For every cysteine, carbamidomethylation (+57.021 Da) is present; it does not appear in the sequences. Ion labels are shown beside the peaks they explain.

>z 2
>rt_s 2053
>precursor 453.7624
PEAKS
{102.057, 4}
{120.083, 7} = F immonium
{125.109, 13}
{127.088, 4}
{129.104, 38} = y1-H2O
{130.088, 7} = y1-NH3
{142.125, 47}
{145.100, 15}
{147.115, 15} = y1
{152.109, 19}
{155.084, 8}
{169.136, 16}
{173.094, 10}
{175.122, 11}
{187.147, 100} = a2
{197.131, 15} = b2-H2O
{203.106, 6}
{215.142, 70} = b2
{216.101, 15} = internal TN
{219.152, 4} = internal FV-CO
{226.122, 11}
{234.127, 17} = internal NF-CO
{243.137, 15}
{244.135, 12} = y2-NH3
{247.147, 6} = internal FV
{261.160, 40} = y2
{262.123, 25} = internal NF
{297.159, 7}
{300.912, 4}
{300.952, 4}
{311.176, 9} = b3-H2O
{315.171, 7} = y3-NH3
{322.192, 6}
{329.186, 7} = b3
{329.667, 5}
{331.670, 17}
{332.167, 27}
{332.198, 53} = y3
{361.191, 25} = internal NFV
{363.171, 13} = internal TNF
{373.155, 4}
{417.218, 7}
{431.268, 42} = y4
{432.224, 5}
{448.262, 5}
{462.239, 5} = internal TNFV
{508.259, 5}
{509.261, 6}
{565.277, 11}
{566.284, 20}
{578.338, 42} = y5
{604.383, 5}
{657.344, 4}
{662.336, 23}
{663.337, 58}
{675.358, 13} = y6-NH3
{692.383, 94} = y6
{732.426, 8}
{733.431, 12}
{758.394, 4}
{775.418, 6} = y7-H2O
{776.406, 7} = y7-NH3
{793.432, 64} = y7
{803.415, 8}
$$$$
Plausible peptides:
1) LTNFVANK 0.99
Mods: none
Matched intensity: 64%
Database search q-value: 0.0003
Source protein: Putative hemin import ATP-binding protein HrtA (bceA, A0A1D2KUT7)
Position in protein: 25-32
Protein's organism: Brochothrix thermosphacta
Observed mass: 905.510 Da
Residues whose order the peaks leave open: none

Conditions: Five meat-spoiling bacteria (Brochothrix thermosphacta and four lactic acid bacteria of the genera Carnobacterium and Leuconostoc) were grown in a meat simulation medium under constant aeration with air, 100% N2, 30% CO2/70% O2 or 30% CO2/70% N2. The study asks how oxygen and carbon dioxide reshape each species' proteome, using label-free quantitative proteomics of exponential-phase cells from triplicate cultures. Recorded for this sample: material: bacterial cells; medium: meat simulation medium; time: exponential growth phase. Proteolysis: trypsin. The mass spectrometer used was Q Exactive HF-X, with HCD as the fragmentation method.